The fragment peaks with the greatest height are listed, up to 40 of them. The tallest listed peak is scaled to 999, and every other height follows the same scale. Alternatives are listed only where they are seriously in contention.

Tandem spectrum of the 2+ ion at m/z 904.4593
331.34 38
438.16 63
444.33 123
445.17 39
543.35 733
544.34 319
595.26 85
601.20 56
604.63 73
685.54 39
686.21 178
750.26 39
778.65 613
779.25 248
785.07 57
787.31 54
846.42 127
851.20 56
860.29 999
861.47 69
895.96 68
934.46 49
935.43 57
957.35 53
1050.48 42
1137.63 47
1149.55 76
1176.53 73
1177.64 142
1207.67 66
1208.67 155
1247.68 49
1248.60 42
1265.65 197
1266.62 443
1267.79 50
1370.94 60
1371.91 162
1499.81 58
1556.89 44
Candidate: (+229.16)-TLVPFFDSAYQGYA 99%
Elemental formula: C84[13C]4H123N16[15N]O24; Theoretical neutral mass: 1806.9031 Da; From protein: Aspartate aminotransferase (PAPYR_930, A0ABQ8UXL7); Organism: Paratrimastix pyriformis; Precursor neutral mass: 1806.904 Da; Residues whose order the peaks leave open: P4-F6, D7-A9, Q11-A14
Interpreted peaks:
331.34 38 b1
438.16 63 y4
444.33 123 b2
445.17 39 b2 13C
543.35 733 b3
544.34 319 b3 13C
595.26 85 ?
601.20 56 y5
604.63 73 ?
685.54 39 ?
686.21 178 ?
750.26 39 ?
778.65 613 ?
779.25 248 ?
785.07 57 ?
787.31 54 ?
846.42 127 ?
851.20 56 ?
860.29 999 ?
861.47 69 ?
895.96 68 ?
934.46 49 b6
935.43 57 ?
957.35 53 ?
1050.48 42 ?
1137.63 47 ?
1149.55 76 ?
1176.53 73 ?
1177.64 142 ?
1207.67 66 b9
1208.67 155 ?
1247.68 49 y11-18
1248.60 42 ?
1265.65 197 y11
1266.62 443 ?
1267.79 50 ?
1370.94 60 ?
1371.91 162 ?
1499.81 58 ?
1556.89 44 ?

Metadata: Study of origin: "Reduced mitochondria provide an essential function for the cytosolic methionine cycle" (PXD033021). Sample from Paratrimastix pyriformis. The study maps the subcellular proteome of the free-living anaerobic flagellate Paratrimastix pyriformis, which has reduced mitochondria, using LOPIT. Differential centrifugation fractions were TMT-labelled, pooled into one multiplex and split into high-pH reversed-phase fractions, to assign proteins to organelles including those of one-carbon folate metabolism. Conditions of this sample: material: cells; tmt channels: differential centrifugation subcellular fractions (LOPIT). Peptides were generated by digestion with trypsin. MS instrument: Orbitrap Fusion | fragmentation: CID. Fragment masses are of low resolution, good to about 0.5 m/z.